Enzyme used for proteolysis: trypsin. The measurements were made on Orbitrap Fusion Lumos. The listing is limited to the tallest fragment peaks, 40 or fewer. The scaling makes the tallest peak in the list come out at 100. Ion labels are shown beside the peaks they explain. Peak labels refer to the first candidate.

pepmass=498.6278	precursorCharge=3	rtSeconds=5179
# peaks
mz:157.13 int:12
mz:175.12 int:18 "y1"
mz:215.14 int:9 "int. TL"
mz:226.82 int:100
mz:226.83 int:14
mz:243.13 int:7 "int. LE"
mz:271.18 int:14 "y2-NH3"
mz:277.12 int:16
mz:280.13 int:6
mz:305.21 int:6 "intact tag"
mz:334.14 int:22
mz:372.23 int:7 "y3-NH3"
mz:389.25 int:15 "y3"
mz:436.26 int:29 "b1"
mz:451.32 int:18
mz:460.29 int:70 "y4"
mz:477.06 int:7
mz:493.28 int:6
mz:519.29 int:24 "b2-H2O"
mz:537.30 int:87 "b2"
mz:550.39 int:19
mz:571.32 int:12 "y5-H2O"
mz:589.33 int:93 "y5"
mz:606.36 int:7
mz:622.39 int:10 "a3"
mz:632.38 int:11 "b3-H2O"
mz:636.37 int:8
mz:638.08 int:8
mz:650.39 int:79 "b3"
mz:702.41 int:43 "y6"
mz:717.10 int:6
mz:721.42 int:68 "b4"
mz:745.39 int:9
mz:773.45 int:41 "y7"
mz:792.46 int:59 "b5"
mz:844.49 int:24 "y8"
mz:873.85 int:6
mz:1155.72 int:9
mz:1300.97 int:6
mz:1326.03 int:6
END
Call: [+304.2071]-MTLAALEATLR
Probability: 0.99
Backbone bonds with an ion: 9 of 10; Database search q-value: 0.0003; Order taken from the database: T9-L10